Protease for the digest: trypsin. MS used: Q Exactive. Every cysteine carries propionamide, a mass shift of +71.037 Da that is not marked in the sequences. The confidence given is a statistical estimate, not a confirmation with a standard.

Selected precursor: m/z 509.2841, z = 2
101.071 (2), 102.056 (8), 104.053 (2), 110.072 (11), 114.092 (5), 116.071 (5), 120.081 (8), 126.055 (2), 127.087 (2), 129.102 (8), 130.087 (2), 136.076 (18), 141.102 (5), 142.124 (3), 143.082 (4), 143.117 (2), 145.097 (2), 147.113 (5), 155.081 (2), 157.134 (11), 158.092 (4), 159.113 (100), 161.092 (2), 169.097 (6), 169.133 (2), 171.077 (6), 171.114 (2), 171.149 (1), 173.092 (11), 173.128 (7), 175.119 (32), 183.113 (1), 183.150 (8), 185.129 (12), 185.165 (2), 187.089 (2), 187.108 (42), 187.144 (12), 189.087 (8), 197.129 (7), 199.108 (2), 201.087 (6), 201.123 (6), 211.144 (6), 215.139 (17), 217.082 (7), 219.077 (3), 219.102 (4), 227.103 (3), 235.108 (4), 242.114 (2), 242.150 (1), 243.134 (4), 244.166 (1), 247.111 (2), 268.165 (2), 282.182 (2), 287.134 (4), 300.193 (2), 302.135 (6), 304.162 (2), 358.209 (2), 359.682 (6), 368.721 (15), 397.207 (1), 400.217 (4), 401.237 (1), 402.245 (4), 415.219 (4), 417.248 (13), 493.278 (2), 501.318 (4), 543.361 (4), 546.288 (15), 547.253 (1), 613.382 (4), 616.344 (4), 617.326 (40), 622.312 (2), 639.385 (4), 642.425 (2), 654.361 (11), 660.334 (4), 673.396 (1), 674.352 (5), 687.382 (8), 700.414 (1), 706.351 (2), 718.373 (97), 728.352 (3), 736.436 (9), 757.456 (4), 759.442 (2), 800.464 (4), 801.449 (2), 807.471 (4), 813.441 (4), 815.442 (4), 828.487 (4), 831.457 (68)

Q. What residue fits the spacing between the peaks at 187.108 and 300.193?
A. The observed gap, 113.085, agrees with the residue mass of leucine or isoleucine (L/I), 113.084.

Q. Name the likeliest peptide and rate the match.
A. SVITAEIER - 99%

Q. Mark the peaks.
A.
- 102.056: immonium E
- 145.097: int. TA-CO
- 155.081: int. TA-H2O
- 158.092: y1-NH3
- 159.113: a2
- 169.097: b2-H2O
- 173.092: int. TA
- 175.119: y1
- 187.108: b2
- 187.144: int. IT-CO
- 197.129: int. IT-H2O
- 201.087: int. AE
- 215.139: int. IT
- 243.134: int. EI
- 282.182: b3-H2O
- 287.134: y2-NH3
- 300.193: b3
- 302.135: int. TAE
- 304.162: y2
- 400.217: y3-NH3
- 401.237: b4
- 415.219: int. ITAE
- 417.248: y3
- 546.288: y4
- 617.326: y5
- 718.373: y6
- 813.441: y7-H2O
- 831.457: y7

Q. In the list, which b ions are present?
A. b2, b3 and b4.

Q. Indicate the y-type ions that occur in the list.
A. y1, y2, y3, y4, y5, y6 and y7.